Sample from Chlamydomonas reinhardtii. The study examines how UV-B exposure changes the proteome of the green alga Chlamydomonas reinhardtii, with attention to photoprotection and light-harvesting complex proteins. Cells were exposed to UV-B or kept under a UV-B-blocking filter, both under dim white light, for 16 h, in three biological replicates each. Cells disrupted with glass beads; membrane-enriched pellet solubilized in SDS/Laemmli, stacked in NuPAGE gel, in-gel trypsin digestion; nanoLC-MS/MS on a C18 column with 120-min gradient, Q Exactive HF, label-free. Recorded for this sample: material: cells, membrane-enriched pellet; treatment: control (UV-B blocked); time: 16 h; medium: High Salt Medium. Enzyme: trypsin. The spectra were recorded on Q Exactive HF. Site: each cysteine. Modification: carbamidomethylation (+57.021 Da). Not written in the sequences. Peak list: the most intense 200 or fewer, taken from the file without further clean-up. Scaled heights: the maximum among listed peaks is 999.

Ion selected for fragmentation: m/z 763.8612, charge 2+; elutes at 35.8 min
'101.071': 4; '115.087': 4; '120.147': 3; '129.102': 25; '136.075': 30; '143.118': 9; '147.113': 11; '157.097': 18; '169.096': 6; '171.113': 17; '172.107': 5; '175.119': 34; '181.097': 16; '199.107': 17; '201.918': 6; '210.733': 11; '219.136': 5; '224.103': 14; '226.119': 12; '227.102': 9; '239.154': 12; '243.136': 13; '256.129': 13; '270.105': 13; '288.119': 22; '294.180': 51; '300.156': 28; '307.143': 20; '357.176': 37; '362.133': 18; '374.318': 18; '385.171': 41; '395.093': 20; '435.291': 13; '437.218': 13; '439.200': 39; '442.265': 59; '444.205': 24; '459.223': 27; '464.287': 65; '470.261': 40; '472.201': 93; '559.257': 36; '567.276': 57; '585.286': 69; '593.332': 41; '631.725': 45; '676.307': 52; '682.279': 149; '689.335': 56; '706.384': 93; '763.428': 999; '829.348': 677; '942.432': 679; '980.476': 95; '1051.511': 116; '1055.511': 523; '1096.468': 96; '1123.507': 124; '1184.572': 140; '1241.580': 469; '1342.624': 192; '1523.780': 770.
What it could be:
1. SPTGEIIFGGETM(diox)R - probable, 90%
Formula: C64H103N17O24S; From protein: Photosystem II CP43 reaction center protein (psbC, P10898); Species: Chlamydomonas reinhardtii; Order not fixed by the main ion series: S1-P2, G9-E11, T12-M13
Identified fragments: 175.119 (y1), 439.200 (y3), 682.279 (y6), 829.348 (y7), 942.432 (y8), 1055.511 (y9), 1184.572 (y10), 1241.580 (y11), 1342.624 (y12), 472.201 (b5), 585.286 (b6), 567.276 (b6-H2O), 157.097 (a2), 444.205 (a5), 171.113 (int PT-CO), 181.097 (int PT-H2O), 199.107 (int PT), 256.129 (int PTG), 288.119 (int TGE), 300.156 (int GEI), 385.171 (int PTGE)